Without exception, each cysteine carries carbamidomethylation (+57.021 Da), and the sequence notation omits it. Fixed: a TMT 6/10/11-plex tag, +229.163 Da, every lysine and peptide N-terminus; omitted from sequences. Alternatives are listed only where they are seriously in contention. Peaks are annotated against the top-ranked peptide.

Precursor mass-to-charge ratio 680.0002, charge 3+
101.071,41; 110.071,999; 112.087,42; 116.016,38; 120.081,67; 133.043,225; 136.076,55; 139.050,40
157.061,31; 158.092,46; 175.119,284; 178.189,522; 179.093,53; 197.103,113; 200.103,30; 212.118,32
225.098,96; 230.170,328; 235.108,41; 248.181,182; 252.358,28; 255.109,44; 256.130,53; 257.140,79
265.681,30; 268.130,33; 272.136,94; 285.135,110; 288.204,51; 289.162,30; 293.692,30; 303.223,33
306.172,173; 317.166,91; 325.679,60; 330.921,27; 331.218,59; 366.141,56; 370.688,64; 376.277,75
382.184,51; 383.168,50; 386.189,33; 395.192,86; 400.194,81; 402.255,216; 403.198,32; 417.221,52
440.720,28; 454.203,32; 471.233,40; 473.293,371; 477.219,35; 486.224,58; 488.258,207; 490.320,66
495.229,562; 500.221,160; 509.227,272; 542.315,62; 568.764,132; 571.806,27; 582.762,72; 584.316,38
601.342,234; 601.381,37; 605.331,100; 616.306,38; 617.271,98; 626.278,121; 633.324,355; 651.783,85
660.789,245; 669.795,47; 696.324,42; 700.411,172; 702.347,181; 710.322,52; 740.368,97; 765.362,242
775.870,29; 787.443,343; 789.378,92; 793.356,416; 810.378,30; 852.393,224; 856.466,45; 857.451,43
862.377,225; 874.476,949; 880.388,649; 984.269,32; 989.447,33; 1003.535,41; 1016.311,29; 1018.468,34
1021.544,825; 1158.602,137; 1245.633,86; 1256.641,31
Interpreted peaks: 175.119 = y1 | 289.162 = y2 | 417.221 = y3 | 488.258 = y4 | 601.342 = y5 | 700.411 = y6 | 787.443 = y7 | 874.476 = y8 | 1021.544 = y9 | 1158.602 = y10 | 1245.633 = y11 | 331.218 = b1 | 402.255 = b2 | 473.293 = b3 | 633.324 = b4 | 793.356 = b5 | 880.388 = b6 | 509.227 = b7++ | 582.762 = b8++ | 626.278 = b9++ | 669.795 = b10++ | 775.870 = b12++ | 158.092 = y1-NH3 | 272.136 = y2-NH3 | 400.194 = y3-NH3 | 471.233 = y4-NH3 | 584.316 = y5-NH3 | 856.466 = y8-H2O | 857.451 = y8-NH3 | 1003.535 = y9-H2O | 862.377 = b6-H2O | 500.221 = b7-H2O++ | 617.271 = b9-H2O++ | 660.789 = b10-H2O++ | 710.322 = b11-H2O++ | 303.223 = a1 | 605.331 = a4 | 765.362 = a5 | 852.393 = a6 | 197.103 = internal SH-CO | 200.103 = internal AQ | 225.098 = internal SH | 235.108 = internal FS | 257.140 = internal HF-CO | 285.135 = internal HF | 101.071 = imm Q | 110.071 = imm H | 112.087 = imm R-NH3 | 120.081 = imm F | 133.043 = imm C(cam) | 230.170 = tag ion
Likeliest peptide: TAACCSHFSSVLAQNR, 0.99
Modifications: only the fixed ones | Elemental formula: C81[13C]4H137N26[15N]O27S2 | Calculated monoisotopic mass: 2036.9723 Da | Share of listed intensity explained: 72% | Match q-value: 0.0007 | Protein match: Ribonuclease inhibitor (RNH1, P13489) | Residues: 326-341 | Neutral mass: 2036.979 Da | Termini: one end was not made by the enzyme | Order taken from the database: none

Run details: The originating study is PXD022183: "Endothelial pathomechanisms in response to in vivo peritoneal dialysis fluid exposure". Organism: Homo sapiens. The enzyme used for digestion was trypsin. Note that the data were acquired on Q Exactive with HCD fragmentation.